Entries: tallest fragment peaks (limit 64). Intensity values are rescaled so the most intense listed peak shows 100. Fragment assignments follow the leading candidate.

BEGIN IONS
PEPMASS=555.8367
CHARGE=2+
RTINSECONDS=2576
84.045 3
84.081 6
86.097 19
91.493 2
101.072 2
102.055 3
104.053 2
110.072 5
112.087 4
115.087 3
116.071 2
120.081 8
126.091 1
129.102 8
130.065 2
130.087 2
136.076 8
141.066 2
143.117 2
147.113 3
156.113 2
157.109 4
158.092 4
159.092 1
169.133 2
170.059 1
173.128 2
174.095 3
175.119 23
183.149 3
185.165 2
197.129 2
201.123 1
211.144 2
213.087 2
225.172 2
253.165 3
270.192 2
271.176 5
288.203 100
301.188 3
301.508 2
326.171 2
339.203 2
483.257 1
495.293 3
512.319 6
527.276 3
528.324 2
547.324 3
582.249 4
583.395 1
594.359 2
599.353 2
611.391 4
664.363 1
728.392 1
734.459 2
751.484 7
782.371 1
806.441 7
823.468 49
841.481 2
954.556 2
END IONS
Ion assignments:
m/z 175.119: y1
m/z 288.203: y2
m/z 599.353: y5
m/z 728.392: y6
m/z 841.481: y7
m/z 954.556: y8
m/z 270.192: b2
m/z 512.319: b4
m/z 611.391: b5
m/z 823.468: b7
m/z 157.109: y1-H2O
m/z 158.092: y1-NH3
m/z 271.176: y2-NH3
m/z 483.257: y4-NH3
m/z 253.165: b2-NH3
m/z 495.293: b4-NH3
m/z 594.359: b5-NH3
m/z 806.441: b7-NH3
m/z 583.395: a5
m/z 547.324: prec-NH3++
m/z 169.133: int VP-CO
m/z 197.129: int VP
m/z 213.087: int PD
m/z 326.171: int EVP
m/z 84.045: imm(E-H2O)
m/z 86.097: imm(L/I)
m/z 102.055: imm(E)
m/z 112.087: imm(R-NH3)
Putative IDs:
1. RLLEVPDLR	high, 99%
Bonds covered: 7 of 8
Protein: cysteine desulfurase (OGH68_08305, A0ABY6I685)
Organism: Streptomyces peucetius
Precursor neutral mass: 1109.659 Da

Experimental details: Sample from Streptomyces peucetius subsp. caesius. Proteins were cut into peptides with trypsin. These are HCD spectra acquired on Q Exactive HF.